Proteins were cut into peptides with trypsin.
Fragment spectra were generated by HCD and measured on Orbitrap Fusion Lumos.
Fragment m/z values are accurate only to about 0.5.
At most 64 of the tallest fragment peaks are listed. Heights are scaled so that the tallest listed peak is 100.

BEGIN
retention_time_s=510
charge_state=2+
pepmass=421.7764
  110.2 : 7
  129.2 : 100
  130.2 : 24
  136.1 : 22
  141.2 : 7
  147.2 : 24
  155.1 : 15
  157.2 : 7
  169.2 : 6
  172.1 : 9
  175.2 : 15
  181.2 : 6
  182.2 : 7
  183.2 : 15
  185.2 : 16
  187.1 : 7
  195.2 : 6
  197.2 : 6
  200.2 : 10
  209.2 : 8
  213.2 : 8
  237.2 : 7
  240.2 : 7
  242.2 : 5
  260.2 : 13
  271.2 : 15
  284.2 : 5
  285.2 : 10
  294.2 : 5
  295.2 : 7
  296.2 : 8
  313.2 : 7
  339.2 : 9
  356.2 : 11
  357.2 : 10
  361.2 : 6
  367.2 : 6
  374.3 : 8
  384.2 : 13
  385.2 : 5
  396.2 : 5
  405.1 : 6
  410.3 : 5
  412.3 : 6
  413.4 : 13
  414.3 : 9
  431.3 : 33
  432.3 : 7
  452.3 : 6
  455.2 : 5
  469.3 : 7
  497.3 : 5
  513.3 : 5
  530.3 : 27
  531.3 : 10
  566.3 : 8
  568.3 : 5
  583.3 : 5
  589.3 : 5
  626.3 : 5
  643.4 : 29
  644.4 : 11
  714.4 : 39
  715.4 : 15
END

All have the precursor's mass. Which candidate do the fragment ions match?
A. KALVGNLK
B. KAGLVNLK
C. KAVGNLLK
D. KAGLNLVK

It is A, KALVGNLK. Matches among the b and y ions: 13 for A, 11 for B, 8 for C and 8 for D.

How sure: almost certain
Matched peaks: y1-18 = 129.2, y1 = 147.2, a2 = 172.1, b2-18 = 182.2, b2-17 = 183.2, b2 = 200.2, y2-18 = 242.2, y2 = 260.2, a3 = 285.2, b3-18 = 295.2, b3-17 = 296.2, b3 = 313.2, y3-18 = 356.2, y3 = 374.3, b4 = 412.3, y4 = 431.3, y4+i = 432.3, b5-17 = 452.3, b5 = 469.3, y5-17 = 513.3, y5 = 530.3, y5+i = 531.3, b6-17 = 566.3, b6 = 583.3, y6 = 643.4, y6+i = 644.4, y7 = 714.4, y7+i = 715.4